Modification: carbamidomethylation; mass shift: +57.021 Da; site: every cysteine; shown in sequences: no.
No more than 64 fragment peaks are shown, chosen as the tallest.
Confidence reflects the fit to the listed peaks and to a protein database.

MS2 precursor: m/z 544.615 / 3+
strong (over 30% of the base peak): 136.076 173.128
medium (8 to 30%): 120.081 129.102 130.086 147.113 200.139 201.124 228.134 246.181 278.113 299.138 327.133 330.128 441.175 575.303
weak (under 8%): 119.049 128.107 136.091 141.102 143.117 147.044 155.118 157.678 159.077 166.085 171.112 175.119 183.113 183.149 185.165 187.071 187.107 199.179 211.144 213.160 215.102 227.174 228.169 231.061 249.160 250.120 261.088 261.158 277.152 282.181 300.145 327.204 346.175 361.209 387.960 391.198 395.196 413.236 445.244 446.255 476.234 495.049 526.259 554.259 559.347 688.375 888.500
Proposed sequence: YYNIIYNLVDDVK [firm, 99%]
Molecular formula: C77H114N16O23 | Theoretical neutral mass: 1630.8243 Da | Explained intensity: 69% | Residues the ladder does not order: I5-L8
Peak identities: {"129.10": "y1-H2O", "130.09": "y1-NH3", "136.08": "imm(Y)", "147.11": "y1", "185.17": "internal LV-CO", "187.11": "internal VD-CO", "199.18": "internal II-CO", "200.14": "internal NI-CO", "213.16": "internal LV", "215.10": "internal VD", "227.17": "internal II", "228.13": "internal NI", "228.17": "y2-H2O", "231.06": "internal DD", "246.18": "y2", "249.16": "internal IY-CO", "250.12": "internal YN-CO", "277.15": "internal IY", "278.11": "internal YN", "299.14": "a2", "327.13": "b2", "327.20": "internal NLV", "330.13": "internal VDD", "361.21": "y3", "391.20": "internal YNI", "441.18": "b3", "476.23": "y4", "554.26": "b4", "575.30": "y5"}

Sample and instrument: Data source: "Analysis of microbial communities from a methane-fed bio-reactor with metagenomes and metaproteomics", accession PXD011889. The protein sample was treated with trypsin for digestion. Setup: Q Exactive Plus, HCD.